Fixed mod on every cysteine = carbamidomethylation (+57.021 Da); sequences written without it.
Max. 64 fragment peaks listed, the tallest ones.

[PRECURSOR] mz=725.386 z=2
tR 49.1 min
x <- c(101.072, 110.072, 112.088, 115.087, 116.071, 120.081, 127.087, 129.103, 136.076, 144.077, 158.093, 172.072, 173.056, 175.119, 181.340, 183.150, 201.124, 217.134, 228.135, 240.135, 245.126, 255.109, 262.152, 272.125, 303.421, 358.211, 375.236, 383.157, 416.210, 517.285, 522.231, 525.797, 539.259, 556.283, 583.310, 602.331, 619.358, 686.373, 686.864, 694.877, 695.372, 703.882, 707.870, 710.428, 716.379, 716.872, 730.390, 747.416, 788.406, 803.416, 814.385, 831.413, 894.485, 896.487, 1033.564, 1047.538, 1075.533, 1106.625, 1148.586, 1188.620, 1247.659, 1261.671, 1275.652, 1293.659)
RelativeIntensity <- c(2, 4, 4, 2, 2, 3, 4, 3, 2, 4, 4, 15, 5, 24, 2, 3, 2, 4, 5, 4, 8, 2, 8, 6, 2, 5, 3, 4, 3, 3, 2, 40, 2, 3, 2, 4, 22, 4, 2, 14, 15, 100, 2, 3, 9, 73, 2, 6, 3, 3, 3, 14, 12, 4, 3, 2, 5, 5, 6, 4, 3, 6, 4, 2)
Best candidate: [Carbamyl]-QLDRFQPFLSR
Confidence: probable
Mods: carbamylation on the N-terminus | Chemical formula: C65H100N20O18 | Calculated monoisotopic mass: 1448.7524 Da | Intensity explained: 61% | Order not fixed by the main ion series: P7-F8
Fragment matches: y1 (175.119); y2 (262.152); y3 (375.236); y5 (619.358); y6 (747.416); y7 (894.485); y8 2+ (525.797); y9 2+ (583.310); b1 (172.072); b4 (556.283); b6 (831.413); b6 2+ (416.210); b8 (1075.533); b9 (1188.620); b10 (1275.652); y1-NH3 (158.093); y2-NH3 (245.126); y3-NH3 (358.211); y5-NH3 (602.331); y6-NH3 (730.390); y8-NH3 (1033.564); y8-NH3 2+ (517.285); y9-NH3 (1148.586); y10-NH3 (1261.671); b3-NH3 (383.157); b4-NH3 (539.259); b6-NH3 (814.385); a1 (144.077); a6 (803.416); a8 (1047.538); a10 (1247.659); prec-H2O 2+ (716.379); prec-NH3 2+ (716.872); int LS (201.124); Q immonium (101.072); R-NH3 immonium (112.088); F immonium (120.081)

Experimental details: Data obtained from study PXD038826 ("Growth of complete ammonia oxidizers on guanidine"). Sampled organism(s): Candidatus Nitrospira inopinata. Enzyme used for proteolysis: trypsin. Mass spectrometer: Q Exactive HF. Fragmentation method: HCD.